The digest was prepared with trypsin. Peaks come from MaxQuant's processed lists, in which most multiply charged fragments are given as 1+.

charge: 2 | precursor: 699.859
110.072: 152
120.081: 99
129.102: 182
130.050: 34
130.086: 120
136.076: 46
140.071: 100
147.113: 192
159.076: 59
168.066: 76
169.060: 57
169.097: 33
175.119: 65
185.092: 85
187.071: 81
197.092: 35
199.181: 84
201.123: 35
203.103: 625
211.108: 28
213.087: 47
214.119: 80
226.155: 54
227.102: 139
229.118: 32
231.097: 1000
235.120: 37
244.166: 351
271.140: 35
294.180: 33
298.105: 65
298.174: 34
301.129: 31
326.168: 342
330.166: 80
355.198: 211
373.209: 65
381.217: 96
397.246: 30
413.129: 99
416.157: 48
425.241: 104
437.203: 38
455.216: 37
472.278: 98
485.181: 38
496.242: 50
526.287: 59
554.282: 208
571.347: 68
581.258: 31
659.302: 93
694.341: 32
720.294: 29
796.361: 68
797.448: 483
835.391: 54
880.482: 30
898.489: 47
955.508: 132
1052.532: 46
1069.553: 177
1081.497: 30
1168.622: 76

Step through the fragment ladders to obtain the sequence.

A precursor at m/z 699.859 with charge 2+ means a neutral mass of 1397.703 Da.

From a start of water plus a proton (19.018), the y ions read from the C-terminal end:
y1 147.113: +128.095 = K
y2 244.166: +97.053 = P
y3 373.209: +129.043 = E
y4 472.278: +99.069 = V
y5 571.347: +99.069 = V
y7 797.448: +226.101 = a gap that fits E + P (order open)
y8 898.489: +101.041 = T
y9 955.508: +57.019 = G
y10 1069.553: +114.045 = N
y11 1168.622: +99.069 = V
Remaining mass between the last y ion and MH+: 230.09 = a gap that fits E + T (order open)

b ladder, read from the N-terminal end, beginning with a proton (1.007):
b2 231.097: +230.090 = a gap that fits E + T, or M + V (order open)
b3 330.166: +99.069 = V

These singly charged ions give only part of the sequence: <gap 230.090>VNGT<gap 226.101>VVEPK.

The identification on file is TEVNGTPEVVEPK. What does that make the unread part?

230.090: TE, 230.090 by calculation
226.101: PE, 226.095 by calculation
Peptide mass: 1397.704 Da (calculated).

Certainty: 0.99
Peak labels: {"b2": 231.097, "a2": 203.103, "y7": 797.448, "y2": 244.166, "internal PEV": 326.168, "y3-H2O": 355.198, "internal PEVVE": 554.282, "y1": 147.113, "y1-H2O": 129.102, "y10": 1069.553, "internal PE": 227.102, "y9": 955.508, "y1-NH3": 130.086, "internal PEVV": 425.241, "y4": 472.278, "b3": 330.166, "internal VN": 214.119, "y11": 1168.622, "y5": 571.347, "y3": 373.209, "internal GT": 159.076, "y2-H2O": 226.155, "y8": 898.489, "b2-H2O": 213.087, "y10-NH3": 1052.532, "internal VNG": 271.140, "internal EV-CO": 201.123, "internal EV": 229.118, "y8-H2O": 880.482, "internal EV-H2O": 211.108}